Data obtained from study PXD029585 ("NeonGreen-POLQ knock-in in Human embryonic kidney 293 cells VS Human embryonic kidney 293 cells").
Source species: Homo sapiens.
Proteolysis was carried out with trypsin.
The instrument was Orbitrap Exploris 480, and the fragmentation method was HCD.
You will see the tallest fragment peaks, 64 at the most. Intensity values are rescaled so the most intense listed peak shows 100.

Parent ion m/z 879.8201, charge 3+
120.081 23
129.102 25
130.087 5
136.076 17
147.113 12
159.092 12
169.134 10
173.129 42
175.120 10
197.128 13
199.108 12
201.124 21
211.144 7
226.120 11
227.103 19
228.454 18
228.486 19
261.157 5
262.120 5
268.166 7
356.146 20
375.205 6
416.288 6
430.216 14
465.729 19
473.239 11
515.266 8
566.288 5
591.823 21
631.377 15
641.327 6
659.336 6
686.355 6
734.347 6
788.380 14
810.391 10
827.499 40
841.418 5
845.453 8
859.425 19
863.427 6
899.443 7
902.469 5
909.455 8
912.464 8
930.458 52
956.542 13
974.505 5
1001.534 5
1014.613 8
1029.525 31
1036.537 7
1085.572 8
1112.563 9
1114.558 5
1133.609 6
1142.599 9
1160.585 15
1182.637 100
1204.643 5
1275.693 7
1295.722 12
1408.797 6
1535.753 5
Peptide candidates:
* TVPVFESVEAAVLLPEEPVSQLGVK | 0.90
Calculated monoisotopic mass: 2636.4313 Da
Bond coverage: 9 of 24
Protein: Transducin beta-like protein 3 (TBL3, Q12788)
Residues: 232-256
Neutral mass: 2636.438 Da
Order not fixed by the main ion series: T1-V2, P3-V12, P15-E16, P18-V19, S20-Q21, L22-V24
Annotation:
ion	m/z
F immonium	120.08
y1-H2O	129.10
y1-NH3	130.09
y1	147.11
a2	173.13
b2	201.12
int. PEE	356.15
y4	416.29
int. PVFE	473.24
y11²⁺	591.82
y6	631.38
int. PVFESV	659.34
y8	827.50
y9	956.54
b11-H2O	1112.56
y11	1182.64
y12	1295.72
y13	1408.80